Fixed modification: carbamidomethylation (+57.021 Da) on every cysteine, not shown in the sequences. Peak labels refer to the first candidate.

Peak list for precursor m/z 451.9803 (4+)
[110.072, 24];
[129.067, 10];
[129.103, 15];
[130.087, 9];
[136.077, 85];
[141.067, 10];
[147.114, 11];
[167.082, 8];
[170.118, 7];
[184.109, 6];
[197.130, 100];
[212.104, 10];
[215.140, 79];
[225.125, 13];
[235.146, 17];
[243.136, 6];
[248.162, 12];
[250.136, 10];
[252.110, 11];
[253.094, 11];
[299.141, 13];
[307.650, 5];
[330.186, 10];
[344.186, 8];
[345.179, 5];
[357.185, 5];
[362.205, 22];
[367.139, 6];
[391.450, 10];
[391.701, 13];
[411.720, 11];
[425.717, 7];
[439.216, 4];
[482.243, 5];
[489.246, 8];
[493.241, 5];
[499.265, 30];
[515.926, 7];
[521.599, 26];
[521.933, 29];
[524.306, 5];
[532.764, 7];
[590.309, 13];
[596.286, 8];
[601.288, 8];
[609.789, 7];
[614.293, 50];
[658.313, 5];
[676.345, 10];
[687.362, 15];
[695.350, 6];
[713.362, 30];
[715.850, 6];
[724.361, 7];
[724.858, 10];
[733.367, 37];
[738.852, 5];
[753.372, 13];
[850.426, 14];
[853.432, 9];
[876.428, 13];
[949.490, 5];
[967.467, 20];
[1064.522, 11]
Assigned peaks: 147.114 y1 | 248.162 y2 | 362.205 y3 | 499.265 y4 | 250.136 y4²⁺ | 614.293 y5 | 307.650 y5²⁺ | 713.362 y6 | 357.185 y6²⁺ | 876.428 y7 | 676.345 y11²⁺ | 733.367 y12²⁺ | 489.246 y12³⁺ | 521.599 y13³⁺ | 391.450 y13⁴⁺ | 243.136 b2 | 129.103 y1-H2O | 130.087 y1-NH3 | 345.179 y3-NH3 | 482.243 y4-NH3 | 596.286 y5-H2O | 695.350 y6-H2O | 724.361 y12-H2O²⁺ | 724.858 y12-NH3²⁺ | 225.125 b2-H2O | 493.241 b5-H2O | 215.140 a2 | 184.109 internal PN-CO | 212.104 internal PN | 252.110 internal HN | 253.094 internal DH | 367.139 internal DHN | 687.362 internal PNGRVY | 110.072 imm(H) | 136.077 imm(Y) | 391.701 y13⁴⁺ M+1 | 521.933 y13³⁺ M+1
Candidate sequences: {"ELPNGRVYYVDHNTK": "near certain"}
Chemical formula: C80H121N23O25
Calculated mass: 1803.8904 Da
Matched intensity: 66%
Backbone bonds with an ion: 10 of 14
Residues whose order the peaks leave open: E1-L2, G5-Y8

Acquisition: The biological material was derived from Homo sapiens. The digestion used trypsin. Fragment ions were generated by HCD.